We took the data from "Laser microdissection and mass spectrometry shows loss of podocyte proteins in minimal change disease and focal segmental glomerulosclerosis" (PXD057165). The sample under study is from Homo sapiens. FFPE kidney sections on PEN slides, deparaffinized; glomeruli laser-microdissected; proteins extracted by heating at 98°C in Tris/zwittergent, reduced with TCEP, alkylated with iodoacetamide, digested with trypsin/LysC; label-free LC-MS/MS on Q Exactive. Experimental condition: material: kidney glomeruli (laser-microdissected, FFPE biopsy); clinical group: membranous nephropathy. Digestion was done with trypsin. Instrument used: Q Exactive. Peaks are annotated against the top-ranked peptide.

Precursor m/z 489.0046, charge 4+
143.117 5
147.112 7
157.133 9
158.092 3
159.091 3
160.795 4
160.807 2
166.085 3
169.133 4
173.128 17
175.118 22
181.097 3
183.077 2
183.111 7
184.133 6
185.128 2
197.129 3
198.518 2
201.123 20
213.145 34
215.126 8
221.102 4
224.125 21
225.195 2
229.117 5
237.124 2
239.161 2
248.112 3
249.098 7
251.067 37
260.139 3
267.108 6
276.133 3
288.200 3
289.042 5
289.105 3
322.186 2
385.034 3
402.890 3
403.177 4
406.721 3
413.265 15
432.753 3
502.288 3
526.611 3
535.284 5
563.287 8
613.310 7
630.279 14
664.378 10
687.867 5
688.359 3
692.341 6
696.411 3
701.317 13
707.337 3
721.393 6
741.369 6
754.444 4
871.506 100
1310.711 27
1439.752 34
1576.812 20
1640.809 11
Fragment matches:
  175.12 y1 +R
  871.51 y7
  1640.81 y14
  185.13 b2 +LA
  707.34 b7
  158.09 y1-NH3
  1310.71 y12-CH4SO
  1439.75 y13-CH4SO
  1576.81 y14-CH4SO
  157.13 a2
Plausible peptides:
- LAQHEAGLM[+15.9949]DLREALNR	90%
PTMs: oxidation on M9
Error: -0.3 ppm
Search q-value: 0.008
Protein match: Laminin subunit alpha-5 (LAMA5, O15230)
Location: 2374-2390
Species: Homo sapiens
Order not shown by the fragments: L1-A2, H4-G7, L8-D10, L11-N16